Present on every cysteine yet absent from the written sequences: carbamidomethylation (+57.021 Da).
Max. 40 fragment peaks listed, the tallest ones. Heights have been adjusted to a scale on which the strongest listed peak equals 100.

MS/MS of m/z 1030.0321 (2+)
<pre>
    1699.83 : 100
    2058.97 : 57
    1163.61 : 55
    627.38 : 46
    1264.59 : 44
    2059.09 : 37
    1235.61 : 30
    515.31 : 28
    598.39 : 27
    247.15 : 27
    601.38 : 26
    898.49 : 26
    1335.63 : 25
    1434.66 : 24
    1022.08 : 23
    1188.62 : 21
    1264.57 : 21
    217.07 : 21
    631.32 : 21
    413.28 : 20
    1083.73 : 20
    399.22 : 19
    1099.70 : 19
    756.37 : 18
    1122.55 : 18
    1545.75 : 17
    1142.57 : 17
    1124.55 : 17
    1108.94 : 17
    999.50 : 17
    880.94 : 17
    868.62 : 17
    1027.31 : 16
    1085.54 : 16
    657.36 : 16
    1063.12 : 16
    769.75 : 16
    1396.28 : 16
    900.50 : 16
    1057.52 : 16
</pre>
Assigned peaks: b2 247.15, int PSLT 399.22, b6 627.38, y11 1264.59, y12 1335.63, y14 1545.75, y16 1699.83
Proposed peptide: VFIPGLPAPSLTMSNMMPR
Estimated probability: 85%
Other contenders: none
Molecular formula: C92H151N23O24S3 | Error: +1.6 ppm | Share of listed intensity explained: 27% | Measured neutral mass: 2058.050 Da | Residues whose order the peaks leave open: V1-F2, P4-G5, P9-R19

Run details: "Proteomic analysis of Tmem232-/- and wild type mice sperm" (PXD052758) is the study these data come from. Sampled organism(s): Mus musculus. Conditions of this sample: material: sperm from caudal epididymis; time: 8 weeks old; multiplexed genotypes: Tmem232 knockout and wild type. enzyme=trypsin. Instrument for these spectra: timsTOF Pro. Processing: isotope clusters collapsed and converted to charge 1; other peaks left as measured.